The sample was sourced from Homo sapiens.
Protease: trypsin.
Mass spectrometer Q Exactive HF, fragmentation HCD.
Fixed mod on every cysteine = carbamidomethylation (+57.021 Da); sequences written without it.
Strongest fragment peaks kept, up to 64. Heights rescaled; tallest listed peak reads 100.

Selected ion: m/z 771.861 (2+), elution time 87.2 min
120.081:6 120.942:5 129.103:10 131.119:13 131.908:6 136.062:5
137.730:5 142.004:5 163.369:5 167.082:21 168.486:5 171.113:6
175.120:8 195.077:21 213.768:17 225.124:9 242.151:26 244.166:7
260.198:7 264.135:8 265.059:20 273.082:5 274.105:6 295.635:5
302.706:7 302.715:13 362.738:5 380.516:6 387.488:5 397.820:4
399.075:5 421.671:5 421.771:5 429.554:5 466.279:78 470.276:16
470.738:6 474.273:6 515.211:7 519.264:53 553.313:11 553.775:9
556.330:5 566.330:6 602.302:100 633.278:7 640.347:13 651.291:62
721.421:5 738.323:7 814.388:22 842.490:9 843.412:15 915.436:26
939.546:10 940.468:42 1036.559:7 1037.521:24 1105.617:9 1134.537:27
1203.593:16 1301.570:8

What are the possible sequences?
LQPS[+79.9663]PPPLS[+79.9663]PPPR (99%)

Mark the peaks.
175.120: y1; 225.124: b2-NH3; 242.151: b2; 265.059: int. PS[+79.9663]; 466.279: y4; 470.276: y9-H3PO4++; 470.738: y8++; 519.264: y9++; 553.775: y10-H3PO4++; 602.302: y11-H3PO4++; 633.278: y5; 651.291: y11++; 842.490: y8-H3PO4; 843.412: y7; 939.546: y9-H3PO4; 940.468: y8; 1037.521: y9; 1203.593: y11-H3PO4; 1301.570: y11

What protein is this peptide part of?
Voltage-gated potassium channel KCNC2 (KCNC2, Q96PR1), residues 54 to 66.